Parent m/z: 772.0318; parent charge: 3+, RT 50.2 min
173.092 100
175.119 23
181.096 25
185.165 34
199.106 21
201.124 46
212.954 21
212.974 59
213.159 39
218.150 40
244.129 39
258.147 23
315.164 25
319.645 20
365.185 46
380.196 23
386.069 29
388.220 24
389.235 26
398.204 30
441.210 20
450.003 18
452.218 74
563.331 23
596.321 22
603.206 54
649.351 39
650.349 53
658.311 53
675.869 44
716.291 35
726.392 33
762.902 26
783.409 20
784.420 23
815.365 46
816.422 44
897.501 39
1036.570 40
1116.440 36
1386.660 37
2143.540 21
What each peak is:
173.092 → b2
185.165 → internal IV-CO
201.124 → y2-NH3
213.159 → internal IV
218.150 → y2
244.129 → b3
315.164 → internal AATA
365.185 → y3
386.069 → internal C[Trioxidation]SM[Oxidation]
388.220 → y4-CH4SO
398.204 → b5-H2O
452.218 → y4
603.206 → y5
658.311 → b12++
716.291 → y6
815.365 → y7
1386.660 → b13
Best candidate: TAATALQEEREDAIVLC[Trioxidation]SM[Oxidation]AK - 90%
Mods: trioxidation on C17 and oxidation on M19
Elemental formula: C93H160N26O38S2
Calculated monoisotopic mass: 2313.0828 Da
Precursor mass error: -4.0 ppm
Share of listed intensity explained: 50%
From protein: Isobutyryl-CoA dehydrogenase, mitochondrial (ACAD8, Q0NXR6)
Residues: 336-356
Measured neutral mass: 2313.074 Da
Order not fixed by the main ion series: T1-A2, T4-D12, A20-K21

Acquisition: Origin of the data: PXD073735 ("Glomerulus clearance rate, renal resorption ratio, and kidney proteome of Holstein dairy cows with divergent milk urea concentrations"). In terms of species, the sample is from Bos taurus. Conditions of this sample: strain: German Holstein; material: kidney cortex and medulla; medium: total mixed ration, 15% crude protein. Proteins were subjected to digestion with trypsin. Instrument of acquisition: Q Exactive HF.